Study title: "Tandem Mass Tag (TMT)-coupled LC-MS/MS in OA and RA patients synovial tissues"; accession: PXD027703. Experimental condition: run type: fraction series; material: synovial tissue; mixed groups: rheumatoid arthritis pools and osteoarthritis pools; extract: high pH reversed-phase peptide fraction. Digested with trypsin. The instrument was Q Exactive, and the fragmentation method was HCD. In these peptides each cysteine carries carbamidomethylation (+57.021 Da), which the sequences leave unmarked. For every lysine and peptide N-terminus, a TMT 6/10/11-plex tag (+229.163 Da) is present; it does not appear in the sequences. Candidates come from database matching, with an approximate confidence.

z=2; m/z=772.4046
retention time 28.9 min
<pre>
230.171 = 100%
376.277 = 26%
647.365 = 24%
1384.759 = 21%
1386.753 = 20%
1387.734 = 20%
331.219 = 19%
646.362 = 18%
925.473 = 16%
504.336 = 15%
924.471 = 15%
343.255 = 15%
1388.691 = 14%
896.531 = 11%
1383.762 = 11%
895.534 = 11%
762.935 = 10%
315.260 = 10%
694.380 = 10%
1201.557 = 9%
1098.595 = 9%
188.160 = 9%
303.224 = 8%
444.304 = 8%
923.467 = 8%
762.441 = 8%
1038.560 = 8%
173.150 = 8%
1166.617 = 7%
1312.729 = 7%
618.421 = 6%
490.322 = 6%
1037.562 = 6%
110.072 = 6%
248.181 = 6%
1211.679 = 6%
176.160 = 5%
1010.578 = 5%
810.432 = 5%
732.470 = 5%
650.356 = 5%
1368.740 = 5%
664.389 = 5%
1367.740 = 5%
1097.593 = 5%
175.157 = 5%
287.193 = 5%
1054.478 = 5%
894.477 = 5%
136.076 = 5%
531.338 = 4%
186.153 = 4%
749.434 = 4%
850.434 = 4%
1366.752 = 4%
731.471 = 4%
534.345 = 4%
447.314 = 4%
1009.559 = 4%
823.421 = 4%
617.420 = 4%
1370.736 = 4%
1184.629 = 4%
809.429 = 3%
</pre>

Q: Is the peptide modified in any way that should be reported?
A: None to report.

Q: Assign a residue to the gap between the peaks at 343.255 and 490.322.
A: Observed 147.067, residue mass 147.068, matched to phenylalanine (F).

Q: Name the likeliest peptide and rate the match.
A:
* IFCAECSAK (confidence 99%)

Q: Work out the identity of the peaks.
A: 376.28 [y1+], 447.31 [y2+], 534.35 [y3+], 694.38 [y4+], 823.42 [y5+], 1054.48 [y7+], 1201.56 [y8+], 343.26 [b1+], 490.32 [b2+], 650.36 [b3+], 850.43 [b5+], 315.26 [a1+], 230.17 [whole tag]

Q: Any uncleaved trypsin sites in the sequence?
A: None.

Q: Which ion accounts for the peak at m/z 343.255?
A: The peak at m/z 343.255 is the ion b1+, which here means the first residue (I), charge 1+.

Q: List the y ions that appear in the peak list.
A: y1, y2, y3, y4, y5, y7 and y8.

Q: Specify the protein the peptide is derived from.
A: Early endosome antigen 1 (EEA1, Q15075), residues 1380 to 1388.